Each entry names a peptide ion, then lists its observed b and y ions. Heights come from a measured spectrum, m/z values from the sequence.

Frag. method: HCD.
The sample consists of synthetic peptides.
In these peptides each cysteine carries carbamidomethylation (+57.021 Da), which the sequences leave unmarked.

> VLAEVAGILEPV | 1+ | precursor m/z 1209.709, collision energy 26
753.451,100.0 "b8"
995.577,63.0 "b10"
866.535,62.0 "b9"
640.366,53.0 "b7"
583.345,36.0 "b6"
512.308,17.0 "b5"
413.239,15.0 "b4"
215.139,9.0 "y2"
284.197,4.0 "b3"
627.371,3.0 "y6"
698.408,3.0 "y7"

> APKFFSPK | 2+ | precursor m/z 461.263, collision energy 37
244.166,100.0 "y2"
625.334,78.0 "y5"
753.429,57.0 "y6"
331.198,49.0 "y3"
425.745,37.0 "y7^2+"
147.113,23.0 "y1"
478.266,23.0 "y4"
169.097,18.0 "b2"
377.218,9.0 "y6^2+"
850.482,9.0 "y7"
678.361,8.0 "b6"
444.261,7.0 "b4"
297.192,5.0 "b3"
591.329,3.0 "b5"

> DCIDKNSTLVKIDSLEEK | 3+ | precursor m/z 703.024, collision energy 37
276.065,100.0 "b2"
833.425,69.0 "y7"
961.520,50.0 "y8"
276.155,45.0 "y2"
720.341,45.0 "y6"
605.314,40.0 "y5"
147.113,38.0 "y1"
1060.589,25.0 "y9"
405.198,16.0 "y3"
746.314,15.0 "b6"
934.393,13.0 "b8"
1047.478,13.0 "b9"
481.264,12.0 "y8^2+"
389.149,11.0 "b3"
802.449,11.0 "y14^2+"
504.176,9.0 "b4"
518.282,9.0 "y4"
859.962,9.0 "y15^2+"
1146.546,8.0 "b10"
1173.672,8.0 "y10"
1274.720,6.0 "y11"
1361.752,6.0 "y12"
738.401,5.0 "y13^2+"
694.366,4.0 "b12^2+"
530.798,3.0 "y9^2+"
751.880,2.0 "b13^2+"

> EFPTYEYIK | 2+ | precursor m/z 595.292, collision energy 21
457.237,100.0 "y7^2+"
913.467,15.0 "y7"
277.118,9.0 "b2"
147.113,3.0 "y1"
552.303,3.0 "y4"
715.366,3.0 "y5"
816.414,3.0 "y6"
423.260,2.0 "y3"
530.771,1.0 "y8^2+"

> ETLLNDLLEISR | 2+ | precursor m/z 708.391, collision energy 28
959.516,100.0 "y8"
504.278,47.0 "y4"
344.182,46.0 "b3"
617.362,45.0 "y5"
1072.600,42.0 "y9"
845.473,38.0 "y7"
262.151,35.0 "y2"
375.235,28.0 "y3"
231.098,26.0 "b2"
730.446,26.0 "y6"
1185.684,13.0 "y10"
457.266,9.0 "b4"
593.346,8.0 "y10^2+"
175.119,6.0 "y1"
536.803,6.0 "y9^2+"
571.309,3.0 "b5"
686.336,3.0 "b6"
480.261,2.0 "y8^2+"
799.420,2.0 "b7"
643.869,1.0 "y11^2+"

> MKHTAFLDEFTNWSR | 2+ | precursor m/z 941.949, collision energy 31
812.381,100.0 "y13^2+"
1486.696,78.0 "y12"
1385.648,67.0 "y11"
1314.611,65.0 "y10"
1054.459,40.0 "y8"
939.432,38.0 "y7"
1167.543,38.0 "y9"
397.202,19.0 "b3"
810.389,19.0 "y6"
498.249,16.0 "b4"
1623.755,16.0 "y13"
569.286,14.0 "b5"
876.429,14.0 "y14^2+"
260.143,13.0 "b2"
175.119,12.0 "y1"
716.355,11.0 "b6"
944.466,11.0 "b8"
663.321,9.0 "y5"
829.439,8.0 "b7"
448.230,6.0 "y3"
1073.508,5.0 "b9"
262.151,4.0 "y2"
562.273,4.0 "y4"

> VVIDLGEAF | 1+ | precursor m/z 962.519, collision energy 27
427.255,100.0 "b4"
726.403,38.0 "b7"
199.144,34.0 "b2"
540.339,28.0 "b5"
797.440,24.0 "b8"
597.361,23.0 "b6"
536.271,18.0 "y5"
312.228,9.0 "b3"
764.383,8.0 "y7"
651.298,7.0 "y6"
237.123,5.0 "y2"
423.187,5.0 "y4"
366.166,3.0 "y3"
166.086,2.0 "y1"

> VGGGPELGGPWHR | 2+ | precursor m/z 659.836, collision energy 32
709.353,100.0 "y6"
822.437,37.0 "y7"
524.770,33.0 "y9^2+"
610.302,29.0 "y12^2+"
652.331,22.0 "y5"
175.119,21.0 "y1"
581.791,14.0 "y11^2+"
1048.532,14.0 "y9"
553.281,13.0 "y10^2+"
595.310,12.0 "y4"
312.178,10.0 "y2"
951.480,10.0 "y8"
1219.597,8.0 "y12"
157.097,5.0 "b2"
497.235,5.0 "b6"
271.140,4.0 "b4"
1162.575,4.0 "y11"
411.722,3.0 "y7^2+"
1105.554,3.0 "y10"
1144.553,3.0 "b12"
214.119,2.0 "b3"
498.257,2.0 "y3"
572.780,2.0 "b12^2+"
476.243,1.0 "y8^2+"
667.341,1.0 "b8"

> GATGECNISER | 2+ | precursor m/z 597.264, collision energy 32
778.351,100.0 "y6"
964.415,84.0 "y8"
391.194,81.0 "y3"
618.321,40.0 "y5"
907.394,35.0 "y7"
504.278,23.0 "y4"
533.235,23.0 "y9^2+"
1065.463,20.0 "y9"
175.119,18.0 "y1"
230.114,15.0 "b3"
304.162,11.0 "y2"
129.066,10.0 "b2"
389.679,10.0 "y6^2+"
287.135,4.0 "b4"
482.711,4.0 "y8^2+"
416.178,3.0 "b5"
890.367,2.0 "b9"
803.335,1.0 "b8"

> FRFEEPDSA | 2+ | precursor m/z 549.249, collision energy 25
709.330,100.0 "b5"
921.410,56.0 "b7"
177.087,35.0 "y2"
504.725,33.0 "b8^2+"
389.167,31.0 "y4"
580.288,14.0 "b4"
461.209,9.0 "b7^2+"
1008.442,7.0 "b8"
403.695,5.0 "b6^2+"
304.177,4.0 "b2"
518.209,2.0 "y5"
292.114,1.0 "y3"
355.169,1.0 "b5^2+"
451.245,1.0 "b3"
806.383,1.0 "b6"

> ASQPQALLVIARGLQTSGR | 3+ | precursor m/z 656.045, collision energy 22
840.499,100.0 "y16^2+"
635.883,4.0 "y12^2+"
287.135,3.0 "b3"
692.425,3.0 "y13^2+"
727.944,3.0 "y14^2+"
791.973,3.0 "y15^2+"
904.529,3.0 "y17^2+"
579.341,2.0 "y11^2+"
159.076,1.0 "b2"
529.807,1.0 "y10^2+"

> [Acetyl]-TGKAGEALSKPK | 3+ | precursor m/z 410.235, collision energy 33
244.166,100.0 "y2"
459.293,49.0 "y4"
572.377,18.0 "y5"
147.113,17.0 "y1"
586.283,11.0 "b6"
457.241,10.0 "b5"
543.319,9.0 "y11^2+"
643.414,9.0 "y6"
372.261,8.0 "y3"
400.219,7.0 "b4"
900.515,7.0 "y9"
829.478,6.0 "y8"
286.692,5.0 "y5^2+"
657.320,5.0 "b7"
514.809,3.0 "y10^2+"
201.087,2.0 "b2"
230.150,2.0 "y4^2+"
329.182,2.0 "b3"
772.456,2.0 "y7"
322.211,1.0 "y6^2+"

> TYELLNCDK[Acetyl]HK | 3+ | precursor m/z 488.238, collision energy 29
843.378,100.0 "y6"
599.798,87.0 "y9^2+"
478.735,86.0 "y7^2+"
535.277,73.0 "y8^2+"
265.118,61.0 "b2"
956.462,54.0 "y7"
729.335,52.0 "y5"
422.193,46.0 "y6^2+"
681.330,30.0 "y10^2+"
147.113,27.0 "y1"
569.304,25.0 "y4"
454.277,19.0 "y3"
284.172,17.0 "y2"
394.161,14.0 "b3"
365.171,8.0 "y5^2+"
1069.546,8.0 "y8"
507.245,5.0 "b4"
227.642,2.0 "y3^2+"